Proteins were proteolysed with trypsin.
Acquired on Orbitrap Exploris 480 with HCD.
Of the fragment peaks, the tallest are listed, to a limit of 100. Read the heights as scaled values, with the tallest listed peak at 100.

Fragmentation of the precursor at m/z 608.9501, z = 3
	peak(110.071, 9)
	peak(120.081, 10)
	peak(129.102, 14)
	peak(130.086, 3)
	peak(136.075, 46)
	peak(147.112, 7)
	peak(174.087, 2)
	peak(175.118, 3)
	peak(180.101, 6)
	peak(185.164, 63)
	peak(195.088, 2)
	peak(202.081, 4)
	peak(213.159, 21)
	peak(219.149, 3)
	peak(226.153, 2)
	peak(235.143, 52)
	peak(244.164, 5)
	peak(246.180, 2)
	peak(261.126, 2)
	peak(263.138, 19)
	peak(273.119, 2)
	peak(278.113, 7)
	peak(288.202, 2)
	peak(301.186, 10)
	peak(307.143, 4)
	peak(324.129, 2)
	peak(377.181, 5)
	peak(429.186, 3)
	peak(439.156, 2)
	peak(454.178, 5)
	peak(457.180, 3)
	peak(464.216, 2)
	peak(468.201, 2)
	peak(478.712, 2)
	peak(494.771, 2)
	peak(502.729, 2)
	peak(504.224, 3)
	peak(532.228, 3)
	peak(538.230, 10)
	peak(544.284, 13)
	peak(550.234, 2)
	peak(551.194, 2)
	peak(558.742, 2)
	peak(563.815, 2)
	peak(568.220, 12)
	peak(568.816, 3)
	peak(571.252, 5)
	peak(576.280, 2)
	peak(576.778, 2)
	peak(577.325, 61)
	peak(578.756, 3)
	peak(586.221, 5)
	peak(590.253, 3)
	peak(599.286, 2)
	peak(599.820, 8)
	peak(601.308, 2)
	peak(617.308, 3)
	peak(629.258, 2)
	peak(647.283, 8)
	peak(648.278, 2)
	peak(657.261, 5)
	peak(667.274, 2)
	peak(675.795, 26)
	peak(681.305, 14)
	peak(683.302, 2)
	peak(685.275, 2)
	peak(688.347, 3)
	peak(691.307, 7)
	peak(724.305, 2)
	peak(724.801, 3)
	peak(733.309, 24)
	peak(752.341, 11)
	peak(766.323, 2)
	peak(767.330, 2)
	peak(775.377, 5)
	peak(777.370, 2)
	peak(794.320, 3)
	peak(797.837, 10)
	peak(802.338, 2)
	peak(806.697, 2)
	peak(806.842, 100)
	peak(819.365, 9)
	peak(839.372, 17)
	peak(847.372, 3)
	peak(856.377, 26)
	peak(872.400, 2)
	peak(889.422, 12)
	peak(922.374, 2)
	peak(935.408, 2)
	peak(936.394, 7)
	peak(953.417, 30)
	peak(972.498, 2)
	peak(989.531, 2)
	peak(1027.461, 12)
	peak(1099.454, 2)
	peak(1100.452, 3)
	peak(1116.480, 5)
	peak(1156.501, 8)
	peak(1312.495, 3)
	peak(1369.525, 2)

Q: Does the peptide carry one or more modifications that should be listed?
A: Yes, this peptide carries carbamidomethylation on C12.

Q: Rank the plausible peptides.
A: IVFDGHEAHQTC[Carbamidomethyl]EGPK
Confidence: high
Runners-up: none in contention

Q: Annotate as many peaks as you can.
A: 806.842 (y14^2), 185.164 (a2), 675.795 (y12^2), 856.377 (y15^2), 733.309 (y13^2), 213.159 (b2), 129.102 (y1-H2O), 1027.461 (y9), 301.186 (y3), 538.230 (y14^3), 797.837 (y14-H2O^2), 120.081 (F immonium), 819.365 (y7), 110.071 (H immonium), 647.283 (y11^2), 1156.501 (y10), 691.307 (y6), 147.112 (y1), 244.164 (y2), 571.252 (y15^3), 130.086 (y1-NH3), 590.253 (y5), 457.180 (int. FDGH), 724.801 (y13-NH3^2), 578.756 (y10^2), 847.372 (y15-H2O^2), 195.088 (int. GH), 324.129 (int. GHE), 478.712 (y8^2), 439.156 (int. DGHE), 802.338 (y7-NH3), 724.305 (y13-H2O^2), 226.153 (y2-H2O)
Further peaks fit a co-eluting peptide: VYNSALNM[Oxidation]C[Carbamidomethyl]K (2+, m/z 608.27): 263.138 (b2), 307.143 (y2), 377.181 (b3), 454.178 (y3), 464.216 (b4), 568.220 (y4), 681.305 (y5), 752.341 (y6), 839.372 (y7), 953.417 (y8), 1116.480 (y9)